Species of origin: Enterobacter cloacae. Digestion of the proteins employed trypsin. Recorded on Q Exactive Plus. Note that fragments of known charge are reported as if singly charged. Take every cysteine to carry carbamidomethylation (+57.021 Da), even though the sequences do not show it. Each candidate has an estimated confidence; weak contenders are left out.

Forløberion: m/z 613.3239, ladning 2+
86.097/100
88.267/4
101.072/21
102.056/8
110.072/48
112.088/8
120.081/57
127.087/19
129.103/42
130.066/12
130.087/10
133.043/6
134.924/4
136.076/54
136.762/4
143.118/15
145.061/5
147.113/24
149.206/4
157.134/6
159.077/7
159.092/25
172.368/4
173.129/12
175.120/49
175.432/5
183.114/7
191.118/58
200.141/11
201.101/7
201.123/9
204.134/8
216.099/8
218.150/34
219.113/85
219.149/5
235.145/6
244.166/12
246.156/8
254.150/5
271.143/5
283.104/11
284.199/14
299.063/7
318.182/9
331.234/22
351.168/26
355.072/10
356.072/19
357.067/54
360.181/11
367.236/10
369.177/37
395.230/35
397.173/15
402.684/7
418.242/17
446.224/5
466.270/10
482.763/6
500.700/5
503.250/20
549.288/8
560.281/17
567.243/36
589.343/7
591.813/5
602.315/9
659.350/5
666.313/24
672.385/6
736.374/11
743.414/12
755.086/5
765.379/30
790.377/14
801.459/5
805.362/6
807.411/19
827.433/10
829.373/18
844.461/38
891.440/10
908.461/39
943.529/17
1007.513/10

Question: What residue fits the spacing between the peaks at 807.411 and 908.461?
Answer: The gap equals 101.050 and corresponds to threonine (T), which has a residue mass of 101.048.

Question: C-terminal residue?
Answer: Arginine, i.e. R.

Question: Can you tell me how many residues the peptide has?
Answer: Residue count: 11.

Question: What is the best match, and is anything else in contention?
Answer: AFVTAM(ox)K(carb)AATR
Match probability: 0.90

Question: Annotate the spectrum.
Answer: 112.09 (R-NH3 immonium) | 120.08 (F immonium) | 175.12 (y1) | 191.12 (a2) | 201.10 (b2-H2O) | 219.11 (b2) | 318.18 (b3) | 360.18 (y6-NH3²⁺) | 418.24 (y4) | 446.22 (y8-NH3²⁺) | 589.34 (y5) | 672.39 (y6-CH4SO) | 736.37 (y6) | 743.41 (y7-CH4SO) | 807.41 (y7) | 844.46 (y8-CH4SO) | 891.44 (y8-NH3) | 908.46 (y8) | 943.53 (y9-CH4SO)